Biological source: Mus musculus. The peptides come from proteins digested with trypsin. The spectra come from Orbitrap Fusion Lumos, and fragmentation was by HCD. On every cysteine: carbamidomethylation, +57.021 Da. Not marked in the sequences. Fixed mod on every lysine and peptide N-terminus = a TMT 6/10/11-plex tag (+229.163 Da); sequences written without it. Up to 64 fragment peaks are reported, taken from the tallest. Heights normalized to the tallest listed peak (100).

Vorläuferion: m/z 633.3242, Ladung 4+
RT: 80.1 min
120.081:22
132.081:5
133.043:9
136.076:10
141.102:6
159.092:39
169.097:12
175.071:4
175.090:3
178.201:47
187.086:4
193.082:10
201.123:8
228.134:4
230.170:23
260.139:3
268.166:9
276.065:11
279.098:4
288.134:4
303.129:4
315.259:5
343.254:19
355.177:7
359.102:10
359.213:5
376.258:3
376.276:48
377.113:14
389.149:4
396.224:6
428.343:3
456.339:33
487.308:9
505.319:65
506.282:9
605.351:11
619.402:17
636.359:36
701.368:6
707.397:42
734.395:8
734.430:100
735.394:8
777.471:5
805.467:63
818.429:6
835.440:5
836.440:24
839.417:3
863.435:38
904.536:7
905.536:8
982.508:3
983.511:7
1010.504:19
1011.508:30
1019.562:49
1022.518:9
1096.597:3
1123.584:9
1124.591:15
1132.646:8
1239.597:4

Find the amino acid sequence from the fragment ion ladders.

The neutral mass calculated from the precursor m/z 633.3242 and charge 4+ is 2529.268 Da.

y fragments, read from the C-terminus, starting with one water and one proton (19.018):
y1 376.276: +357.258 = K(+229.16)
y2 505.319: +129.043 = E
y3 636.359: +131.040 = M
y4 707.397: +71.038 = A
y5 836.440: +129.043 = E
y6 1022.518: +186.078 = W
MH+ exceeds the last y ion by 1507.76, corresponding to residues not identified by this step

b ladder as read from the N-terminus, with a proton (1.007) as the base:
b1 343.254: +342.247 = L/I with the terminal +229.16
b2 456.339: +113.085 = L/I
b3 619.402: +163.063 = Y
b4 734.430: +115.028 = D
b5 805.467: +71.037 = A
b6 904.536: +99.069 = V
b7 1019.562: +115.026 = D
b8 1132.646: +113.084 = L/I

b 1132.646 plus y 1022.518 differs from the neutral mass plus two protons by 376.12 = residues not identified by this step

Putting the steps together: LLYDAVDL[376.12]WEAMEK. This is not a full sequence. L is written for L/I.

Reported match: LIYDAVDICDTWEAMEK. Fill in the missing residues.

C(cam)DT weighs 376.105, for the gap of 376.12.
The peptide's calculated mass is 2529.254 Da.

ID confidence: probable, 90%
Peak assignments:
  734.430 b4
  505.319 y2
  805.467 b5
  1019.562 b7
  376.276 y1
  707.397 y4
  159.092 imm. W
  636.359 y3
  456.339 b2
  836.440 y5
  230.170 intact tag
  343.254 b1
  619.402 b3
  377.113 internal-CDT
  276.065 internal-CD
  359.102 internal-CDT-H2O
  136.076 imm. Y
  487.308 y2-H2O
  1022.518 y6
  133.043 imm. C(cam)
  1132.646 b8
  905.536 b6 iso1
  904.536 b6
  818.429 y5-H2O
  777.471 a5
  315.259 a1
  389.149 internal-DIC
  279.098 internal-YD
  288.134 internal-TW
  260.139 internal-TW-CO
  428.343 a2